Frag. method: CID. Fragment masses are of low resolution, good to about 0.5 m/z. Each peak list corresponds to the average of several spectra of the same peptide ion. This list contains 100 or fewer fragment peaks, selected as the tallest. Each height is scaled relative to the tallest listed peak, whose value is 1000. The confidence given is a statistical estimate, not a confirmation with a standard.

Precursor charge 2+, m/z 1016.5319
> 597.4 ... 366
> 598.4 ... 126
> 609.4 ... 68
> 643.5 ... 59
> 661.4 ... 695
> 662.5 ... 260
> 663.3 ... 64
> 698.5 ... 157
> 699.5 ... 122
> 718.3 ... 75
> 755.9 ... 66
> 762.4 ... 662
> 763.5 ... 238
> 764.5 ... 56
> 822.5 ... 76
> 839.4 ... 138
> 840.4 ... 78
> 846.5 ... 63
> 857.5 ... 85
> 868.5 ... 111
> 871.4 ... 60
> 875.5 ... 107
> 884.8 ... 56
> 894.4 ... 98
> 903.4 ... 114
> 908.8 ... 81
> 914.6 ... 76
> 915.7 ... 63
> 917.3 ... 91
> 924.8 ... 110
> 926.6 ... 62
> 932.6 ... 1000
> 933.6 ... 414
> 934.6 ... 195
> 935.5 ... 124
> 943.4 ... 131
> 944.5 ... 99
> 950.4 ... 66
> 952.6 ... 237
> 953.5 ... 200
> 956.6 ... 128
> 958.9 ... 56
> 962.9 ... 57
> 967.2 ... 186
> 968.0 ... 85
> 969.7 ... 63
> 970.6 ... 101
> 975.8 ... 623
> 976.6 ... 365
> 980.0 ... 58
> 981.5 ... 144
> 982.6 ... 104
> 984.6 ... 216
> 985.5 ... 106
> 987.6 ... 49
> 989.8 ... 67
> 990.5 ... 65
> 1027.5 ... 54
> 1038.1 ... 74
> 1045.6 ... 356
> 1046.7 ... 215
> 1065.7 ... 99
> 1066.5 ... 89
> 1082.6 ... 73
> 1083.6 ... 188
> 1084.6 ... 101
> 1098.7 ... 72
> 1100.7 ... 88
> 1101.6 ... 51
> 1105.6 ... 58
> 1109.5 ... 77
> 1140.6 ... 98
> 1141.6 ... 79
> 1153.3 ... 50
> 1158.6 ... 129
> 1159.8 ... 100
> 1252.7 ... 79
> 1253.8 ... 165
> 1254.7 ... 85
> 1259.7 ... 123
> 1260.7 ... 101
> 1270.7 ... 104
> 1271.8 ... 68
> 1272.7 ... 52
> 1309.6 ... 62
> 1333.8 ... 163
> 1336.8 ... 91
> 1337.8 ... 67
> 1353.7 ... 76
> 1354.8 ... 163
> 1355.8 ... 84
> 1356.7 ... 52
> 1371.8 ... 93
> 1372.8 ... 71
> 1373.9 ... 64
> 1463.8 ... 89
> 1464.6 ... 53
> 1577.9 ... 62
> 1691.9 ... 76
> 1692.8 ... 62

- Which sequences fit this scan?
  QVLNNGM(ox)TLLGLTPLERM(ox) - 99%

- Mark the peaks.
  b6-NH3 609.4 | y5 661.4 | y5 isotope 662.5 | y6 762.4 | y6 isotope 763.5 | y7-H2O or b8-NH3 857.5 | y7 875.5 | y8-H2O 914.6 | y8 932.6 | y8 isotope 933.6 | y17^2 952.6 | b9 987.6 | y9-H2O 1027.5 | y9 1045.6 | y9 isotope 1046.7 | b10-H2O 1082.6 | b10-NH3 1083.6 | b10-NH3 isotope 1084.6 | b10 1100.7 | b10 isotope 1101.6 | b11-NH3 1140.6 | y10 1158.6 | b12-H2O 1252.7 | y11 1259.7 | y11 isotope 1260.7 | b12 1270.7 | b12 isotope 1271.8 | b13-H2O 1353.7 | b13-NH3 1354.8 | b13-NH3 isotope 1355.8 | b13 1371.8 | b13 isotope 1372.8 | y13 1463.8 | y14 1577.9 | y15 1691.9 | y15 isotope 1692.8

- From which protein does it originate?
  Probable arginine--tRNA ligase, cytoplasmic (mrs1, O74781), residues 601 to 618.